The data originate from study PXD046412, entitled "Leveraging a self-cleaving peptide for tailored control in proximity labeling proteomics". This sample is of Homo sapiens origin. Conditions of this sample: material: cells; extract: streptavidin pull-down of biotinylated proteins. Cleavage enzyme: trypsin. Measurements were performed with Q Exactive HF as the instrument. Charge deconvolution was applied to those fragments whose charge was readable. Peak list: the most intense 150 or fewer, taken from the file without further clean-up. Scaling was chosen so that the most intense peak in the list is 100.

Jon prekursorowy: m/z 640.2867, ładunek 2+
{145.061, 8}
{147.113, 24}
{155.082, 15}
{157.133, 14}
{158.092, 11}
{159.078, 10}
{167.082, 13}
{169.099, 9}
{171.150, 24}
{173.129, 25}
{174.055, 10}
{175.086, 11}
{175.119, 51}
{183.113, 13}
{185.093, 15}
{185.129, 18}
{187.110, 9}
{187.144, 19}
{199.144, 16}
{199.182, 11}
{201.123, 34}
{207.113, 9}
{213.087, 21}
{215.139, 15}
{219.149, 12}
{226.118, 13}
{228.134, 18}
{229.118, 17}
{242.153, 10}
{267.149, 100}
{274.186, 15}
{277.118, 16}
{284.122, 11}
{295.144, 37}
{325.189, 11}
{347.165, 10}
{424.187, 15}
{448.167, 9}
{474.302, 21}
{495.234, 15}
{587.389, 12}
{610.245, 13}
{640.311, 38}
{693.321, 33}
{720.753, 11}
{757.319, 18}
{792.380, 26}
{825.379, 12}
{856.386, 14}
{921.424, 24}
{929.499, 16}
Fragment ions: 147.113 -> y1, 267.149 -> a2, 295.144 -> b2, 424.187 -> b3, 610.245 -> y5, 693.321 -> y6-CH4SO, 757.319 -> y6, 856.386 -> y7, 921.424 -> y8-CH4SO
Candidate sequences:
1. FFEVFDNSM[+15.9949]K (99%)
Elemental formula: C59H82N12O18S
Calculated monoisotopic mass: 1278.5591 Da
Precursor mass error: -0.2 ppm
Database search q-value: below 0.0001
Protein match: Transformation/transcription domain-associated protein (TRRAP, Q9Y4A5)
Order taken from the database: D6-M9